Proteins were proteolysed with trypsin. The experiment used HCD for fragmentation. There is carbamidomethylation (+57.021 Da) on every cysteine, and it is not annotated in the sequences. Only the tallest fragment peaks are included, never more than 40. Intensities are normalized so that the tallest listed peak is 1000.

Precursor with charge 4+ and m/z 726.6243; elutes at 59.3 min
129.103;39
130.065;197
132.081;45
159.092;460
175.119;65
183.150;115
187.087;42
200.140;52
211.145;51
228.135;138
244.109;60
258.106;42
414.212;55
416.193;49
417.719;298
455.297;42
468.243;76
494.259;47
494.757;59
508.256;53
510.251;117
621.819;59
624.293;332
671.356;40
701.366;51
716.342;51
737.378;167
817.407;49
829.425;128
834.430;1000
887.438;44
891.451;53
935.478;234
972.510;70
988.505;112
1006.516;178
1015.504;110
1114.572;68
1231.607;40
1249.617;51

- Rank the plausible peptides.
  1) INKVDMQWVQVLAEGWATPLNGFMR, confident

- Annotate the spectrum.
  175.12: y1; 510.25: y4; 624.29: y5; 737.38: y6; 834.43: y7; 417.72: y7++; 935.48: y8; 468.24: y8++; 1006.52: y9; 1249.62: y11; 228.14: b2; 455.30: b4; 701.37: b6; 829.43: b7; 1015.50: b8; 508.26: b8++; 1114.57: b9; 621.82: b10++; 671.36: b11++; 817.41: y7-NH3; 988.51: y9-H2O; 494.76: y9-H2O++; 1231.61: y11-H2O; 716.34: y13-H2O++; 200.14: a2; 183.15: internal PL-CO; 211.15: internal PL; 244.11: internal GW; 414.21: internal QWV; 416.19: internal GWAT; 159.09: W immonium

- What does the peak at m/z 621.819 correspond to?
  mz=621.819; ion=b10++; description=the first 10 residues (INKVDMQWVQ), charge 2+

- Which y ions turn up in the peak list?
  y1, y4, y5, y6, y7, y8, y9 and y11.

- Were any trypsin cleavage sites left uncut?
  The chain stayed uncut after K3, which makes 1.